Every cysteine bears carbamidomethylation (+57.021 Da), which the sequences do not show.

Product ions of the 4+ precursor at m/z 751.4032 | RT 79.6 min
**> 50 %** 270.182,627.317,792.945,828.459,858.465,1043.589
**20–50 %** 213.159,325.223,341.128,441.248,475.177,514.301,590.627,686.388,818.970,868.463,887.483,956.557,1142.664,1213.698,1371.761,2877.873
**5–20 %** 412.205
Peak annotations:
  514.301 y4
  828.459 y8
  956.557 y9 +K
  1043.589 y10 +S
  1142.664 y11 +V
  1213.698 y12 +A
  1371.761 y14 +SA
  686.388 y14++
  792.945 y17++ +GGV
  858.465 y18++ +M
  213.159 b2 +VL
  270.182 b3 +G
  627.317 int(PPFVAD)
Best candidate: VLGMPPFVADFLMGGVSAAVSKTAAAPIER (0.90)
Chemical formula: C136H220N34O38S2; Calculated monoisotopic mass: 3001.5769 Da; Precursor error: +2.3 ppm; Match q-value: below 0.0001; Protein: ADP/ATP translocase (FUG_LOCUS355984, A0A2H3FKN8)

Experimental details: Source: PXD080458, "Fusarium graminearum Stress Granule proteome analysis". The sample was prepared from Fusarium graminearum. The sample: extract: stress granule-enriched fraction. The digestion used trypsin. Tandem mass spectra were obtained on Q Exactive.